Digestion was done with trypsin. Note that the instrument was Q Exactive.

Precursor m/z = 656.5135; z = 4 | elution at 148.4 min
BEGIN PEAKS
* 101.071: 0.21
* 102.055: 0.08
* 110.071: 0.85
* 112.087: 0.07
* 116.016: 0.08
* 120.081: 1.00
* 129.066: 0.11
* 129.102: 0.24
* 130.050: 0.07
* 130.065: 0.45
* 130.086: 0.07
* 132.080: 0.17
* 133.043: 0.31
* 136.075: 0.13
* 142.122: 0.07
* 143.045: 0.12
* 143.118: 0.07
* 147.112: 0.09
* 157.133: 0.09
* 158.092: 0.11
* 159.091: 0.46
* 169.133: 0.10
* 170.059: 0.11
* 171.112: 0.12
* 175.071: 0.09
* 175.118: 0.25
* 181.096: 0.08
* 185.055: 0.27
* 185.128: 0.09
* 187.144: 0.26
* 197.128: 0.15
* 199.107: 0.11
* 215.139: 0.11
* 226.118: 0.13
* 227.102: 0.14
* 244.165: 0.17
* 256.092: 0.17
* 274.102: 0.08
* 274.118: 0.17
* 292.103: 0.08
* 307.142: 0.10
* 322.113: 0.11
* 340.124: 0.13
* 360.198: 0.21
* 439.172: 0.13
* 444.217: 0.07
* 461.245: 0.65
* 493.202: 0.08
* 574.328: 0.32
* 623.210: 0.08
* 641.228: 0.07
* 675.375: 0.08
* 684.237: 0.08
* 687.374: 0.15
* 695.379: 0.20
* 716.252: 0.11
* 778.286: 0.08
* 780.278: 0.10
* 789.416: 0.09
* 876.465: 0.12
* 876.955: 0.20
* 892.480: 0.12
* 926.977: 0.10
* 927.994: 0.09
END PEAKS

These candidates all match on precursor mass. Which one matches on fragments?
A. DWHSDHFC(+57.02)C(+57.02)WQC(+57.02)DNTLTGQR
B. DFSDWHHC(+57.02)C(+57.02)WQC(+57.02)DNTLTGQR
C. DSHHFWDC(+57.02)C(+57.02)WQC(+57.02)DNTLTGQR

Answer: A, DWHSDHFC(+57.02)C(+57.02)WQC(+57.02)DNTLTGQR.

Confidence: secure
Peak assignments: 101.071 imm Q, 110.071 imm H, 112.087 imm R-NH3, 120.081 imm F, 133.043 imm C(cam), 158.092 y1-NH3, 159.091 imm W, 175.118 y1, 187.144 int(TL-CO), 197.128 int(TL-H2O), 215.139 int(TL), 274.118 a2, 322.113 int(HSD-H2O), 340.124 int(HSD), 360.198 y3, 439.172 b3, 444.217 y4-NH3, 461.245 y4, 574.328 y5, 623.210 b9 2+, 641.228 b5, 675.375 y6, 716.252 b10 2+, 778.286 b6, 780.278 b11 2+, 789.416 y7